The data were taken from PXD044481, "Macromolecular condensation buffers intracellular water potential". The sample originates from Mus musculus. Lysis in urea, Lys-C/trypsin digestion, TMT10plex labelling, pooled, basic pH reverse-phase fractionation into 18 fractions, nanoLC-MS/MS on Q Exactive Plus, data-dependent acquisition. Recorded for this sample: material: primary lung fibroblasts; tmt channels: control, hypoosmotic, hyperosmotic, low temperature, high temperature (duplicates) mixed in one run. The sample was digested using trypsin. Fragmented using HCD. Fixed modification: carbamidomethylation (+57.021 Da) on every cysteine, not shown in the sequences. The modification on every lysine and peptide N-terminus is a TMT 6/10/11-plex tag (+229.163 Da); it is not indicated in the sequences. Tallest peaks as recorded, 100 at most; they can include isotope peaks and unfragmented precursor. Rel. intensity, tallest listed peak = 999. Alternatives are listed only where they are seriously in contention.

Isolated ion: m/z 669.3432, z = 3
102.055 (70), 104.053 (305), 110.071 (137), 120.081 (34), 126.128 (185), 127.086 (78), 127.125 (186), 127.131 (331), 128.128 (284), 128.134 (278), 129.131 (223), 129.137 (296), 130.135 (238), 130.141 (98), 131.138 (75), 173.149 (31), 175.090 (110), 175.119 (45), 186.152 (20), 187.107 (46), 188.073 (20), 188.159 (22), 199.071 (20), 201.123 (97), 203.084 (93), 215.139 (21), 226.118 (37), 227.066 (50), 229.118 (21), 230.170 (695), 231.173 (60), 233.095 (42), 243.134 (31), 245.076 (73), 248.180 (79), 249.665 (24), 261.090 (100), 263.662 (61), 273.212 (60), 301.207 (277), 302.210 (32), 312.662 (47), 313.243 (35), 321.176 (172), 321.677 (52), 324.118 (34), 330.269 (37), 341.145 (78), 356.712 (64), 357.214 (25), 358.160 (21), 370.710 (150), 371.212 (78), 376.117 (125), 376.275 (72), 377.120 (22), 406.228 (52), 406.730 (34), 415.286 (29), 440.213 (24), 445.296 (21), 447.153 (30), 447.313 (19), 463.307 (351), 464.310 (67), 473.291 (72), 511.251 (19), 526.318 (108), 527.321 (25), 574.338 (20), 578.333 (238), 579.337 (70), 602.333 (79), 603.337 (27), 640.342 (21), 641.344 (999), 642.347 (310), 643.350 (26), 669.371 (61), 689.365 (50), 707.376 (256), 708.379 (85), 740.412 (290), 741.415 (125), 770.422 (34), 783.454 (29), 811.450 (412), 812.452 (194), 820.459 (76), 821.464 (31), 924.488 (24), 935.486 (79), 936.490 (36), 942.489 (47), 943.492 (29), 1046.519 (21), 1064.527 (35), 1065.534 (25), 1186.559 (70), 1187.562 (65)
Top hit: APQDVAMEDLEDKS - 0.99
Mods: only the fixed ones
Explained intensity: 85%
Cleavages seen: 11 of 13
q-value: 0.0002
Protein match: Uncharacterized protein C11orf98 homolog (Q9D937)
Measured neutral mass: 2005.008 Da
Labelled peaks: y2+ +KS at 463.307; y3+ +D at 578.333; y4+ +E at 707.376; y5+ +L at 820.459; y6+ +D at 935.486; y7+ +E at 1064.527; b1+ +A at 301.207; b3+ +PQ at 526.318; b4+ +D at 641.344; b5+ +V at 740.412; b6+ +A at 811.450; b7+ +M at 942.489; b9+ +ED at 1186.559; y2-H2O+ at 445.296; y4-H2O+ at 689.365; y7-H2O+ at 1046.519; b7-H2O+ at 924.488; a1+ at 273.212; a6+ at 783.454; int(AM-CO) at 175.090; int(DL-CO) at 201.123; int(AM) at 203.084; int(LE-CO) at 215.139; int(PQ) at 226.118; int(ED-H2O) at 227.066; int(DL) at 229.118; int(ME-CO) at 233.095; int(LE) at 243.134; int(ED) at 245.076; int(ME) at 261.090; int(PQD) at 341.145; int(EDL) at 358.160; int(MED) at 376.117; int(PQDV) at 440.213; int(AMED) at 447.153; int(DK) at 473.291; int(PQDVA) at 511.251; int(EDK) at 602.333; imm E at 102.055; imm M at 104.053; whole tag at 230.170; tag reporter at 126.128; tag reporter at 127.125; tag reporter at 127.131; tag reporter at 128.128; tag reporter at 128.134; tag reporter at 129.131; tag reporter at 129.137; tag reporter at 130.135; tag reporter at 130.141; tag reporter at 131.138; whole tag isotope at 231.173; b1+ isotope at 302.210; int(MED) isotope at 377.120; y2+ isotope at 464.310; b3+ isotope at 527.321; y3+ isotope at 579.337; int(EDK) isotope at 603.337; b4+ isotope at 642.347; b4+ 2nd isotope at 643.350; y4+ isotope at 708.379; b5+ isotope at 741.415; b6+ isotope at 812.452; y5+ isotope at 821.464; y6+ isotope at 936.490; b7+ isotope at 943.492; y7+ isotope at 1065.534; b9+ isotope at 1187.562